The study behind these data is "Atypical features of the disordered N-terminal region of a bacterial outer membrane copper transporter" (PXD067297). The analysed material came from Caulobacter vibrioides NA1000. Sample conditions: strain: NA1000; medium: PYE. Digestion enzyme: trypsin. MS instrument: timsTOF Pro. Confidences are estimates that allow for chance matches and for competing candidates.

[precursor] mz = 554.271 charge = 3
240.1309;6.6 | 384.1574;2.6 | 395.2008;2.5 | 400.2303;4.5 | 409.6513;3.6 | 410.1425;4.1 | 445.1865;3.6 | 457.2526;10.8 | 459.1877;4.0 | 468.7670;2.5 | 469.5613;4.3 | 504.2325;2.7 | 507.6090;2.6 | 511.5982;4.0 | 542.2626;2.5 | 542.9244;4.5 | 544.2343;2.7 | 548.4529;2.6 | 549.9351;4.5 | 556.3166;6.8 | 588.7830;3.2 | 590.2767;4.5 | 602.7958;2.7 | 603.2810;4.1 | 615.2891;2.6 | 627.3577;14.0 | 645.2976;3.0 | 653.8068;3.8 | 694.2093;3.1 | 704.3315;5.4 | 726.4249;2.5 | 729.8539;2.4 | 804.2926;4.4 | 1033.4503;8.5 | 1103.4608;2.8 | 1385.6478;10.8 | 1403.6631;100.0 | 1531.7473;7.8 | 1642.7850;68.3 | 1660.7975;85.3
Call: EKPQEGEVVAVGPGAR with a calcium ion in place of two protons (+37.947 Da); the site is not settled (prob. 0.90)
From protein: Co-chaperonin GroES (groES, B8H164)
Protein positions: 33-48
Taxon: Caulobacter vibrioides
Precursor neutral mass: 1659.791 Da
Assigned peaks: y14 = 1403.6631 | precursor = 1660.7975 | y7 = 627.3577 | y5 = 457.2526 | y14-H2O = 1385.6478 | y15 = 1531.7473 | y6 = 556.3166 | b2-H2O = 240.1309 | y4 = 400.2303 | b7-NH3²⁺ = 410.1425 | b8-H2O²⁺ = 459.1877 | y13²⁺ = 653.8068 | b7-H2O²⁺ = 409.6513 | y13-NH3²⁺ = 645.2976 | b10-H2O²⁺ = 544.2343 | y8 = 726.4249